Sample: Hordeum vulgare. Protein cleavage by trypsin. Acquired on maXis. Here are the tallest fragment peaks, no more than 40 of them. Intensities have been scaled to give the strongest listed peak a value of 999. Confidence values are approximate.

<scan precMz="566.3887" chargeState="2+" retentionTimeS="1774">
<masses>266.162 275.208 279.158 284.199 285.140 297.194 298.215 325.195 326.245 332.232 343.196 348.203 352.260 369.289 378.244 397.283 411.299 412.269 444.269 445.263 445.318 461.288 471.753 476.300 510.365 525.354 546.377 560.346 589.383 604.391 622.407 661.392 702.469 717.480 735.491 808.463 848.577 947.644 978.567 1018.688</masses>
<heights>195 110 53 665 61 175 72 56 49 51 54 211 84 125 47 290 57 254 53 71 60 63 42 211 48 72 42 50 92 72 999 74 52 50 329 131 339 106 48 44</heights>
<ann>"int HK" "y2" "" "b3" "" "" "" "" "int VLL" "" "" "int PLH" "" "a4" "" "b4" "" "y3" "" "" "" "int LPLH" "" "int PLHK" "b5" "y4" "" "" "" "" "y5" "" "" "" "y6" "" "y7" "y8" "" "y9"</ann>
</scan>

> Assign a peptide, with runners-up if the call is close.
IAVLLPLHKK
Confidence in the match: high, 99%

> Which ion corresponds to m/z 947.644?
The peak at m/z 947.644 is the ion y8, which here means the last 8 residues (VLLPLHKK), charge 1+.

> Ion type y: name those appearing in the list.
y2, y3, y4, y5, y6, y7, y8 and y9.

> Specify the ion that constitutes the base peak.
The ion at m/z 622.407 is y5, corresponding to the last 5 residues (PLHKK), charge 1+.

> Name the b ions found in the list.
b3, b4 and b5.